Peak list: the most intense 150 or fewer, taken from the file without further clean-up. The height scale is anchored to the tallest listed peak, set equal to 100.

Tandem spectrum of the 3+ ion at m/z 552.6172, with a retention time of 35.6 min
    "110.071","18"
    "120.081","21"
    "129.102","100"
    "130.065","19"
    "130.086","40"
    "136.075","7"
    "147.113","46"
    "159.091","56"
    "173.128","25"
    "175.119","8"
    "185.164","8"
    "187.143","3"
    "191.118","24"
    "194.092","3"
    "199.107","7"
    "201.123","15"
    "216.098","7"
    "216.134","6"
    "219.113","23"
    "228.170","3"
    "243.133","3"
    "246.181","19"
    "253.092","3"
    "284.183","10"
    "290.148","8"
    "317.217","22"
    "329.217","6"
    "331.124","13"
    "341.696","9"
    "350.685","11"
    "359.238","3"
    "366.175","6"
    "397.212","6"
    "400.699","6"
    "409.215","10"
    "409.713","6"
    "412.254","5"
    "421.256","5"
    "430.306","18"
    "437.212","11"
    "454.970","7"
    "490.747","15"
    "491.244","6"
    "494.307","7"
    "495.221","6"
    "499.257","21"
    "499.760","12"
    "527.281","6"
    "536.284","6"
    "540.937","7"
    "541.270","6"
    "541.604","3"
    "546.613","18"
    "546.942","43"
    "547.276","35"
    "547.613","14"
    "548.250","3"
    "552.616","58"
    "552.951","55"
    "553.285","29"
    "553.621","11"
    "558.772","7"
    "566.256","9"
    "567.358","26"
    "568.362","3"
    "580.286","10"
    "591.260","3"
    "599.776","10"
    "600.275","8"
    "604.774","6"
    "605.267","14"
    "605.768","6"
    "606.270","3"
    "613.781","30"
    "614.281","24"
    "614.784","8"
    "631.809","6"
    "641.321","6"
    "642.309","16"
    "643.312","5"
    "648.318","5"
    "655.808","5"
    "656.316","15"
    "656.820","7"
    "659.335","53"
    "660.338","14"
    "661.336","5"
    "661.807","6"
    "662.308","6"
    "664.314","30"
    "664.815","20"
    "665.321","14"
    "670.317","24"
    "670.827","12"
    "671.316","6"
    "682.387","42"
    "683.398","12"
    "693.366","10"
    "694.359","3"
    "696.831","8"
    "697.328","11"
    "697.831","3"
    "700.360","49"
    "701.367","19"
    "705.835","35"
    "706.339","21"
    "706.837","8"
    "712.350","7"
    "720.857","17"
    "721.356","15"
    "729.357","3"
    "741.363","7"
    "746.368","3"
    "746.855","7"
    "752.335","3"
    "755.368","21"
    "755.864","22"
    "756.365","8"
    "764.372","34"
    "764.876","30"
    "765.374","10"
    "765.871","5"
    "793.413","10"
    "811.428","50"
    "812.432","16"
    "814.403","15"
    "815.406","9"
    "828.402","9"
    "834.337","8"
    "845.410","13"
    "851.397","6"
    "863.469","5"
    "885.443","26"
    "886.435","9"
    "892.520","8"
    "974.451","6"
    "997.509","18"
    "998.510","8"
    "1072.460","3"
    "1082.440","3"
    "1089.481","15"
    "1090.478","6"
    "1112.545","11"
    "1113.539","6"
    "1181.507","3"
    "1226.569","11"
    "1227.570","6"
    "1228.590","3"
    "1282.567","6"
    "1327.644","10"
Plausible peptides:
1. KSLTNDWEDHLAVK	0.99
Molecular formula: C73H114N20O24
Calculated monoisotopic mass: 1654.8315 Da
Precursor error: -1.0 ppm
Share of listed intensity explained: 71%
Measured neutral mass: 1654.830 Da
Order not shown by the fragments: N5-D6
Peak labels: 110.071 [immonium H], 129.102 [y(1)-H2O], 130.086 [y(1)-NH3], 147.113 [y(1)], 159.091 [immonium W], 173.128 [internal SL-CO], 199.107 [b(2)-NH3], 201.123 [internal SL], 216.098 [internal TN], 216.134 [b(2)], 228.170 [y(2)-H2O], 246.181 [y(2)], 253.092 [internal DH], 284.183 [y(5)^2], 317.217 [y(3)], 329.217 [b(3)], 331.124 [internal TND], 341.696 [y(6)^2], 366.175 [internal DHL], 397.212 [y(7)-H2O^2], 412.254 [b(4)-H2O], 421.256 [internal HLAV], 430.306 [y(4)], 437.212 [internal DHLA], 490.747 [y(8)-NH3^2], 491.244 [y(8)-NH3^2 iso1], 495.221 [internal EDHL], 499.257 [y(8)^2], 499.760 [y(8)^2 iso1], 527.281 [b(5)-NH3], 546.613 [parent-H2O^3], 546.942 [parent-NH3^3], 547.276 [parent-NH3^3 iso1], 547.613 [parent-NH3^3 iso2], 552.616 [parent^3], 552.951 [parent^3 iso1], 553.285 [parent^3 iso2], 553.621 [parent^3 iso3], 567.358 [y(5)], 568.362 [y(5) iso1], 604.774 [b(10)-H2O^2], 605.267 [b(10)-NH3^2], 605.768 [b(10)-NH3^2 iso1], 606.270 [b(10)-NH3^2 iso2], 641.321 [b(6)-H2O], 642.309 [b(6)-NH3], 643.312 [b(6)-NH3 iso1], 655.808 [y(11)-NH3^2], 659.335 [b(6)], 660.338 [b(6) iso1], 661.336 [b(6) iso2], 661.807 [b(11)-NH3^2], 662.308 [b(11)-NH3^2 iso1], 664.314 [y(11)^2], 664.815 [y(11)^2 iso1], 665.321 [y(11)^2 iso2], 670.317 [b(11)^2], 682.387 [y(6)], 696.831 [b(12)-H2O^2], 697.328 [b(12)-NH3^2], 697.831 [b(12)-NH3^2 iso1], 705.835 [b(12)^2], 706.339 [b(12)^2 iso1], 706.837 [b(12)^2 iso2], 712.350 [y(12)-NH3^2], 720.857 [y(12)^2], 721.356 [y(12)^2 iso1], 746.368 [b(13)-H2O^2], 746.855 [b(13)-NH3^2], 755.368 [b(13)^2], 755.864 [y(13)-NH3^2], 756.365 [y(13)-NH3^2 iso1], 764.372 [y(13)^2], 764.876 [y(13)^2 iso1], 765.374 [y(13)^2 iso2], 765.871 [y(13)^2 iso3], 793.413 [y(7)-H2O], 811.428 [y(7)], 812.432 [y(7) iso1], 845.410 [b(7)], 974.451 [b(8)], 997.509 [y(8)], 998.510 [y(8) iso1], 1072.460 [b(9)-NH3], 1089.481 [b(9)], 1090.478 [b(9) iso1], 1226.569 [y(10)], 1227.570 [y(10) iso1]
Probable second peptide in the scan: AFANPEDALR, 2+, precursor 552.28. Ions: 175.119 [y(1)], 219.113 [b(2)], 290.148 [b(3)], 359.238 [y(3)], 700.360 [y(6)], 814.403 [y(7)], 885.443 [y(8)]

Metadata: The biological source of the sample is Homo sapiens. Precursor fragmentation: HCD.